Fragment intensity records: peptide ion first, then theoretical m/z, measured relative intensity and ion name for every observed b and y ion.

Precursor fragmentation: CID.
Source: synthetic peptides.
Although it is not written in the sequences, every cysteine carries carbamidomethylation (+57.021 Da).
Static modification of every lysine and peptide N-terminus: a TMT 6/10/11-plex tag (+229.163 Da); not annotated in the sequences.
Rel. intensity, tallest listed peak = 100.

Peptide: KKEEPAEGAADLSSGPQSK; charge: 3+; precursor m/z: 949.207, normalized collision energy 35
376.28 10 y1
416.74 2 y6 2+
463.31 14 y2
472.85 3 b2 2+
537.37 19 b3 2+
574.31 3 y9 2+
587.43 10 b1
591.37 2 y3
601.89 45 b4 2+
609.83 3 y10 2+
650.42 3 b5 2+
673.86 2 y12 2+
685.93 22 b6 2+
688.42 29 y4
745.44 40 y5
750.46 66 b7 2+
773.90 3 y14 2+
778.97 22 b8 2+
814.48 52 b9 2+
822.43 10 y15 2+
832.47 40 y6
850.00 34 b10 2+
886.95 9 y16 2+
907.52 100 b11 2+
919.50 48 y7
964.06 29 b12 2+
1007.57 36 b13 2+
1032.59 71 y8
1051.09 19 b14 2+
1073.73 5 b3
1079.60 33 b15 2+
1128.13 3 b16 2+
1130.10 5 y18 2+
1147.62 17 y9
1192.16 9 b17 2+
1202.77 12 b4
1218.65 17 y10
1235.67 7 b18 2+
1289.69 7 y11
1299.82 2 b5
1346.71 66 y12
1370.86 2 b6
1475.75 3 y13
1499.90 5 b7
1556.93 2 b8
1627.96 2 b9
1643.84 17 y15
1772.89 5 y16
1814.03 2 b11

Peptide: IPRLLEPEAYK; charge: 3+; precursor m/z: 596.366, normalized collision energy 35
298.71 9 b3 2+
343.25 15 b1
355.25 4 b4 2+
376.28 17 y1
411.79 15 b5 2+
418.74 13 y5 2+
476.31 100 b6 2+
524.84 5 b7 2+
539.34 22 y2
539.80 6 y7 2+
589.36 21 b8 2+
610.38 42 y3
624.88 12 b9 2+
674.40 1 y9 2+
706.41 9 b10 2+
709.49 1 b4
722.92 70 y10 2+
739.42 7 y4
822.58 3 b5
836.47 91 y5
951.62 11 b6
965.51 3 y6
1078.60 2 y7
1177.71 3 b8
1191.68 1 y8
1248.75 2 b9
1411.81 1 b10

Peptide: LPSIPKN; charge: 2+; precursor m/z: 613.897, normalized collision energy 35
343.25 64 b1
440.31 3 b2
442.77 5 y6 2+
490.32 2 y2
527.34 7 b3
547.87 30 b6 2+
587.37 37 y3
640.42 16 b4
700.46 2 y4
787.49 2 y5
884.54 100 y6

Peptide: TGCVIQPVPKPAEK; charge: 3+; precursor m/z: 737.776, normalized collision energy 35
331.22 2 b1
376.28 10 y1
388.24 1 b2
505.32 4 y2
515.84 2 y5 2+
548.27 12 b3
564.36 100 y6 2+
576.36 2 y3
647.34 37 b4
662.42 40 y8 2+
673.41 53 y4
726.45 3 y9 2+
760.42 28 b5
769.96 54 b10 2+
782.99 7 y10 2+
832.53 2 y11 2+
854.01 2 b12 2+
888.48 61 b6
912.54 2 y12 2+
918.53 11 b13 2+
941.06 7 y13 2+
985.53 2 b7
1030.67 4 y5
1084.60 37 b8
1127.72 56 y6
1226.79 1 y7
1323.84 7 y8

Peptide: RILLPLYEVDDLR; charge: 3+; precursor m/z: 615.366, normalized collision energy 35
288.20 70 y2
363.27 2 b4 2+
403.23 7 y3
411.79 7 b5 2+
468.33 9 b6 2+
549.87 14 b7 2+
663.92 7 b9 2+
721.43 16 b10 2+
725.52 9 b4
746.37 5 y6
778.95 100 b11 2+
835.49 2 b12 2+
909.43 7 y7
935.66 5 b6